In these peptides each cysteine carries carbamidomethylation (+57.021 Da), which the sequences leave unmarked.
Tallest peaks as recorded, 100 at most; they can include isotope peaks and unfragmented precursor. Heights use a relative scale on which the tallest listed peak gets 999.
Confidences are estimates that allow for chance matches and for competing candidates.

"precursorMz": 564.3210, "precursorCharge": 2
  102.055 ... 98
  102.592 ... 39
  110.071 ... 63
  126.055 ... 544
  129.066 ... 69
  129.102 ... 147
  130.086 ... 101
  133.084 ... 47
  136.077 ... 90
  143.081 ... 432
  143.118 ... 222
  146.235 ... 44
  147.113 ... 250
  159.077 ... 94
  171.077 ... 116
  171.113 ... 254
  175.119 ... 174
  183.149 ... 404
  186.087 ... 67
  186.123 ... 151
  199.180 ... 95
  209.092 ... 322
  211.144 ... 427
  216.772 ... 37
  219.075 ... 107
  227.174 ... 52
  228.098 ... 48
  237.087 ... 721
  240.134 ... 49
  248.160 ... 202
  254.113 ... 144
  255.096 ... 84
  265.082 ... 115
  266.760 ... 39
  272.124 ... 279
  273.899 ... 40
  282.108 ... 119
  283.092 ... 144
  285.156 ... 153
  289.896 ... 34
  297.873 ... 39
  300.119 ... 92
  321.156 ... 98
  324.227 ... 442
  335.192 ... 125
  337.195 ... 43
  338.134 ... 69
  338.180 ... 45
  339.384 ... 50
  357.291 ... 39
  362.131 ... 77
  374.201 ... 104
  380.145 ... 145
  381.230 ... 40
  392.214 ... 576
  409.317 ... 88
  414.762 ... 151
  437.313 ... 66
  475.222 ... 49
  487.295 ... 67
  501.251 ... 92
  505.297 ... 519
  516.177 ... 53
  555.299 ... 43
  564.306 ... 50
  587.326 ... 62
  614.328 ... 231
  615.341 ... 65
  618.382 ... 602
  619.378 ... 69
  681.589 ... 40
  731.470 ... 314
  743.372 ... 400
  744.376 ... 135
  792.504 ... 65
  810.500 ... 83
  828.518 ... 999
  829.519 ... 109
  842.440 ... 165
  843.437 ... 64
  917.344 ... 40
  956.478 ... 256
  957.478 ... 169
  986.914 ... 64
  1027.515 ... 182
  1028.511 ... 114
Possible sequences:
* (ac)-QEPLLIGSTK - 0.99
Modifications: acetylation on the N-terminus
Molecular formula: C50H86N12O17
Source protein: Fatty acid synthase (FASN, P49327)
Taxon: Homo sapiens
Residues whose order the peaks leave open: none
Identified fragments:
- imm E, 102.055
- y1-H2O, 129.102
- y1-NH3, 130.086
- a1, 143.081
- internal IG-CO, 143.118
- y1, 147.113
- b1, 171.077
- internal IG, 171.113
- internal PL-CO, 183.149
- internal LL-CO, 199.180
- internal PL, 211.144
- internal LL, 227.174
- y2, 248.160
- a2, 272.124
- b2-H2O, 282.108
- b2-NH3, 283.092
- b2, 300.119
- internal PLL, 324.227
- y3, 335.192
- y4-H2O, 374.201
- b3-NH3, 380.145
- y4, 392.214
- y8^2, 414.762
- internal PLLI, 437.313
- y5, 505.297
- y6, 618.382
- y7, 731.470
- y8, 828.518
- y8 iso1, 829.519

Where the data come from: Sampled organism(s): Homo sapiens. Digestion of the proteins employed trypsin. MS/MS fragmentation: HCD.